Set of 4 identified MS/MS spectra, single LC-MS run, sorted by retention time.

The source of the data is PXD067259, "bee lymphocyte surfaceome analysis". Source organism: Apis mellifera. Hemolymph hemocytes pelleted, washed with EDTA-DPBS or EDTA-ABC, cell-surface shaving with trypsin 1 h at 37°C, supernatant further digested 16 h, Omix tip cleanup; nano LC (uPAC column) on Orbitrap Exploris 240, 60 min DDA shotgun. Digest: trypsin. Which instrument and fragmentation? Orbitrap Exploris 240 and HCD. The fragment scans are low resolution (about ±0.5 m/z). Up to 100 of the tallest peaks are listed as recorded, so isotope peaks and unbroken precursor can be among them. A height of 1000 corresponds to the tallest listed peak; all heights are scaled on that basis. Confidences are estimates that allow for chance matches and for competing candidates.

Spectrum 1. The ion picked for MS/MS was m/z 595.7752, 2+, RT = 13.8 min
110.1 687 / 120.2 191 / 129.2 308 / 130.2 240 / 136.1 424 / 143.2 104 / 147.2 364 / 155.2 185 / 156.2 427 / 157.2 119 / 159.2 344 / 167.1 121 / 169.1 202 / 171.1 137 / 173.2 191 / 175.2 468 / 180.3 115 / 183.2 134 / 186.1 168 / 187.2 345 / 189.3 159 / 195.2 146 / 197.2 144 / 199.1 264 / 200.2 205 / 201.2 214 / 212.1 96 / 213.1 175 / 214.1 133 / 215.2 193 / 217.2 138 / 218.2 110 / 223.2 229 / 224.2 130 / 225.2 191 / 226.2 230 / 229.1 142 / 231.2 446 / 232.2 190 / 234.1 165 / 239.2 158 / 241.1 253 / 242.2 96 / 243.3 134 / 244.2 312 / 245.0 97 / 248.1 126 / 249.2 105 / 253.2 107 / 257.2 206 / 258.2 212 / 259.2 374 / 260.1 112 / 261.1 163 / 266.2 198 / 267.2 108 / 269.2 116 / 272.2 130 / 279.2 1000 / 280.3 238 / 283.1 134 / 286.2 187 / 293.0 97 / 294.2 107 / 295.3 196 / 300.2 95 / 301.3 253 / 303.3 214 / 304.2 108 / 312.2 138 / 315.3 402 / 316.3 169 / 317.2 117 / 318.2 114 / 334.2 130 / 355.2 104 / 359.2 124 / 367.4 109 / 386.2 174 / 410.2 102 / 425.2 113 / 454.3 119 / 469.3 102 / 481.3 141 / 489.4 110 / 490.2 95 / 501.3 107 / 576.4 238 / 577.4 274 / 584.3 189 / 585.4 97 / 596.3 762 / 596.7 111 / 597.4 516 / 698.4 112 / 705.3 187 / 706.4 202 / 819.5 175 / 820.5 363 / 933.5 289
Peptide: EELNESWQR
Posterior probability: 0.99
Cleavages seen: 7 of 8
Matched peaks: y1+ 175.2, a2+ 231.2, b2+ 259.2, W immonium 159.2, b2-H2O+ 241.1, y4+ 576.4, y2+ 303.3, y5+ 705.3, y6+ 819.5, y3+ 489.4

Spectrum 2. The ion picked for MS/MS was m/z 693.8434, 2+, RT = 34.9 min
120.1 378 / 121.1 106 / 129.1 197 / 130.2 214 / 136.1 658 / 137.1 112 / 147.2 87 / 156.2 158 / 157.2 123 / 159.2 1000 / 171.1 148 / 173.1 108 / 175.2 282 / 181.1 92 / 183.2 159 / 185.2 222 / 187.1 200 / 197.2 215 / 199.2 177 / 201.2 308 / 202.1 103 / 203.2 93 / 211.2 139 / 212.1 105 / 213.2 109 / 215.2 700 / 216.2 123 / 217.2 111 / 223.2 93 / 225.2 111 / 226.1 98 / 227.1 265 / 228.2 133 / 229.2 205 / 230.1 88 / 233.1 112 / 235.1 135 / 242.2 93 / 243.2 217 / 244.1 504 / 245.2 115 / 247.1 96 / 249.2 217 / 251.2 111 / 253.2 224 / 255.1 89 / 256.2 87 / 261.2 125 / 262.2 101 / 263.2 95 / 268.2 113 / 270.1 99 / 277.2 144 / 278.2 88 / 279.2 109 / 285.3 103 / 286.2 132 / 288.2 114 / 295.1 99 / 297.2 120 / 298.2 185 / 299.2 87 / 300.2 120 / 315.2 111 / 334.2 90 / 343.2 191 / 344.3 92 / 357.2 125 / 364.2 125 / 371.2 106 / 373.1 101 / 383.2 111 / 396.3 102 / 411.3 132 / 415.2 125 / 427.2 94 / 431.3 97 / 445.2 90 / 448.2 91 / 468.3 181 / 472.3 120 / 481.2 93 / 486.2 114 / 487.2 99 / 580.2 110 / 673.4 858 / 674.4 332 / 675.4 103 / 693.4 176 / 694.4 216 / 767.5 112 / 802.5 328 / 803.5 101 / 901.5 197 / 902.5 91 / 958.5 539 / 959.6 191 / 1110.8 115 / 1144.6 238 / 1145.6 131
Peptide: EIWGVEPSWQR
Posterior probability: 0.99
Cleavages seen: 6 of 10
Matched peaks: W immonium 159.2, y5+ 673.4, a2+ 215.2, y8+ 958.5, y5+ 13C 674.4, y6+ 802.5, y1+ 175.2, y9+ 1144.6, b2+ 243.2, y7+ 901.5, y8+ 13C 959.6, b4-H2O+ 468.3, y2-NH3+ 286.2, b3-H2O+ 411.3, y9+ 13C 1145.6, y3-NH3+ 472.3, b4+ 486.2, b2-H2O+ 225.2, y6+ 13C 803.5, y7+ 13C 902.5

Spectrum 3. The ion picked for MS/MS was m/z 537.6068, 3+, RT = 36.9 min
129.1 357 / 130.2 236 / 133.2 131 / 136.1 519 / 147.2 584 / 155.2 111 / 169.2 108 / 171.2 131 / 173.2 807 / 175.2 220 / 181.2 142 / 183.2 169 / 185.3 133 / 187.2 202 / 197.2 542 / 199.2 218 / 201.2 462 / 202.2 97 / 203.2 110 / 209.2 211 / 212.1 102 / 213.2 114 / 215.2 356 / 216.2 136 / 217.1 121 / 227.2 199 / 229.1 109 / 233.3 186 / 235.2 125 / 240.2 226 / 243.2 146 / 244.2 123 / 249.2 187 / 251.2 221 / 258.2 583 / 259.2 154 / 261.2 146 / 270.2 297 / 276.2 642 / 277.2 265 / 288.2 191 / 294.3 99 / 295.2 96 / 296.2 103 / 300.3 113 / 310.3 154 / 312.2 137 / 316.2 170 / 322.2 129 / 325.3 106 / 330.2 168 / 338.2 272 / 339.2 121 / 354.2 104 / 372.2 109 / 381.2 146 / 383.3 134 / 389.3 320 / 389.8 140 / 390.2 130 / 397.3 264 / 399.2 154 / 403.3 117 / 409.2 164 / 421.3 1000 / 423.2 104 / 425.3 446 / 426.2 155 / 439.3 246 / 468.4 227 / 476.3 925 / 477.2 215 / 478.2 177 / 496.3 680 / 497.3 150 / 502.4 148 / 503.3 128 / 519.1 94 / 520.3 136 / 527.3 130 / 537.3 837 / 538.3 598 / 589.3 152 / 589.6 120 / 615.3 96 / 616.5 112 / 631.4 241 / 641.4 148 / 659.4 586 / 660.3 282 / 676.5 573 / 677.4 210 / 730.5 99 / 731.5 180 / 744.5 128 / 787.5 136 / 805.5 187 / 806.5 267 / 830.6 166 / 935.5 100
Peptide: SSLHAYFESLSIEK
Posterior probability: 0.99
Cleavages seen: 11 of 13
Matched peaks: y4+ 476.3, b5+ 496.3, y2+ 276.2, b6+ 659.4, y1+ 147.2, y6+ 676.5, Y immonium 136.1, b4+ 425.3, y1-H2O+ 129.1, y3+ 389.3, b3-H2O+ 270.2, b6+ 13C 660.3, b7+ 806.5, b2+ 175.2, y4+ 13C 477.2, y6+ 13C 677.4, b3+ 288.2, y7+ 805.5, b4+ 13C 426.2, b5+ 13C 497.3, b6-H2O+ 641.4, y7++ 403.3, b4++ 213.2, b8+ 935.5

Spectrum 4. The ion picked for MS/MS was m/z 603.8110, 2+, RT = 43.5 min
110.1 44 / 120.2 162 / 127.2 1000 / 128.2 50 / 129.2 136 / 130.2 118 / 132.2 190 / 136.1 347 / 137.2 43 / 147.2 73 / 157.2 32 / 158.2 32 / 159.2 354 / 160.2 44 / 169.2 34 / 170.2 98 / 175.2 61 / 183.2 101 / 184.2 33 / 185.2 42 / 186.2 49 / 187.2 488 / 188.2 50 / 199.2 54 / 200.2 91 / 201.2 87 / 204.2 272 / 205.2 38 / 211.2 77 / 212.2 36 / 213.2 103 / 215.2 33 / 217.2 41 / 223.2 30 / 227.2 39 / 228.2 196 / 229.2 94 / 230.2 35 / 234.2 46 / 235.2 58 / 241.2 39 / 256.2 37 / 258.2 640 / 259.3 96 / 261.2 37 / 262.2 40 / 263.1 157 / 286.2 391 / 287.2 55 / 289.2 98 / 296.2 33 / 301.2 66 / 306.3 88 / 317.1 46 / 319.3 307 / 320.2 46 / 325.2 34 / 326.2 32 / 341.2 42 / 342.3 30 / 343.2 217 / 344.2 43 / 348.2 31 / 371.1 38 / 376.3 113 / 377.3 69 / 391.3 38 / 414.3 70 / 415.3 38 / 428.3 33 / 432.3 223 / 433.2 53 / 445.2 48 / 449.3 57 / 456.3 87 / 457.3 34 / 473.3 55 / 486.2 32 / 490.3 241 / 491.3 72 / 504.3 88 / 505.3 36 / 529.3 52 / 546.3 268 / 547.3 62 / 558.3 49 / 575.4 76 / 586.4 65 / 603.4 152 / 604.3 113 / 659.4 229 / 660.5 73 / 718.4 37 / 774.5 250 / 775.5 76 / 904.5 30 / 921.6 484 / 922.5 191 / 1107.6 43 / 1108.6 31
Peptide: VWFDINIDGK
Posterior probability: 0.99
Cleavages seen: 9 of 9
Matched peaks: a2+ 258.2, y2-NH3+ 187.2, y8+ 921.6, b2+ 286.2, W immonium 159.2, y3+ 319.3, y2+ 204.2, y5+ 546.3, y7+ 774.5, y6+ 659.4, y4+ 432.3, y8+ 13C 922.5, F immonium 120.2, y1-H2O+ 129.2, b6+ 775.5, y6+ 13C 660.5, y1+ 147.2, y4-H2O+ 414.3, y3-H2O+ 301.2, y5+ 13C 547.3, y5-NH3+ 529.3, y2-H2O+ 186.2, y9+ 1107.6, y9+ 13C 1108.6, y8-NH3+ 904.5